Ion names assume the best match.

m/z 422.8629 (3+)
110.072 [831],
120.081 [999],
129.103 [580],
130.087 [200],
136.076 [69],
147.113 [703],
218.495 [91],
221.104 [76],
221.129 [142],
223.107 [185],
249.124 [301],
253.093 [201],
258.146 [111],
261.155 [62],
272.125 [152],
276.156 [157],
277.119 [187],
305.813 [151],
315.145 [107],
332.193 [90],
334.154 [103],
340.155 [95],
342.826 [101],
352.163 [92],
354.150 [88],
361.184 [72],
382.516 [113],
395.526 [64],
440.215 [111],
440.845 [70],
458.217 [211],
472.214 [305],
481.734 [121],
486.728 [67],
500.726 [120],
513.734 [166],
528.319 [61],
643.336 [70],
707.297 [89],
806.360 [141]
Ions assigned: {"immonium H": 110.072, "immonium F": 120.081, "int TF-CO": 221.129, "y2": 223.107, "int TF": 249.124, "b2": 253.093, "b3-H2O": 334.154, "b3": 352.163, "b6++": 354.150, "y8++": 458.217, "b8++": 472.214, "b9-H2O++": 513.734, "b6": 707.297, "b7": 806.360}
Ranking: {"HDVM(ox)AHVHTFG": 0.95}
PTMs: oxidation on M4 | Calculated monoisotopic mass: 1265.5611 Da | Cleavages seen: 6 of 10 | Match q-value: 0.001 | Observed mass: 1265.567 Da

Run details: This one is from Homo sapiens. Proteolysis: trypsin. The instrument in this experiment was Q Exactive; ions were fragmented by HCD.